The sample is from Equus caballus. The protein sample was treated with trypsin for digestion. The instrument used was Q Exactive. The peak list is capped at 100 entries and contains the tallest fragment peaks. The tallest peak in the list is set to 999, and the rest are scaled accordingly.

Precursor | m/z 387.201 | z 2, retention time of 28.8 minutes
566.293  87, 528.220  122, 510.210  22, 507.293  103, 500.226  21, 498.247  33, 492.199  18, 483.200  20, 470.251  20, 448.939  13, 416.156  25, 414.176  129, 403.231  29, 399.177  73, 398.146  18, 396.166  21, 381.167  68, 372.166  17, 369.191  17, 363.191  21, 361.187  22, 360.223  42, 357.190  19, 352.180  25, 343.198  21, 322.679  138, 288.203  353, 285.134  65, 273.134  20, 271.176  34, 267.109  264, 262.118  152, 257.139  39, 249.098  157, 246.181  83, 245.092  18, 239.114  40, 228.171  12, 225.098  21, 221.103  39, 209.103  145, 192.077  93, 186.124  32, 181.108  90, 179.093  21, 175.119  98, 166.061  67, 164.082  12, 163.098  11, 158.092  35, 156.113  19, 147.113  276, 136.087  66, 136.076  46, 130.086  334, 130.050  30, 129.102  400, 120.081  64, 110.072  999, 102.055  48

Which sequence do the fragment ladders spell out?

The precursor at m/z 387.201, charge 2+, has a neutral mass of 772.387 Da.

y-ion series, C-terminus onward, starting at 19.018 (water plus a proton):
y1 147.113: +128.095 = K
y2 246.181: +99.068 = V
y(n) 360.223: +114.042 = a mass that would fit N, or G + G
Intact peptide (MH+) less the final y ion: 413.17 = a gap, left open

Beginning at a proton (1.007), read the b ions from the N-terminus:
b2 285.134: +284.127 = a gap (could be F + H, in either order)
b3 414.176: +129.042 = E
b(n) 528.220: +114.044 = a mass that would fit N, or G + G
How far from the last b ion to MH+ minus water? 227.16 = a gap (could be K + V, in either order)

Reading, N- to C-terminus: [284.127]E[114.044]VK (unresolved stretches are given as masses).

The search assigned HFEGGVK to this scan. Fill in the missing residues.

284.127: HF, 284.127 by calculation
114.044: GG, 114.043 by calculation
Whole peptide: calculated 772.387 Da, measured 772.387.

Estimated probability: 85%
Interpreted peaks: 147.113 y1; 246.181 y2; 360.223 y4; 285.134 b2; 414.176 b3; 528.220 b5; 129.102 y1-H2O; 130.086 y1-NH3; 228.171 y2-H2O; 343.198 y4-NH3; 396.166 b3-H2O; 510.210 b5-H2O; 257.139 a2; 500.226 a5; 102.055 Imm-E; 110.072 Imm-H; 120.081 Imm-F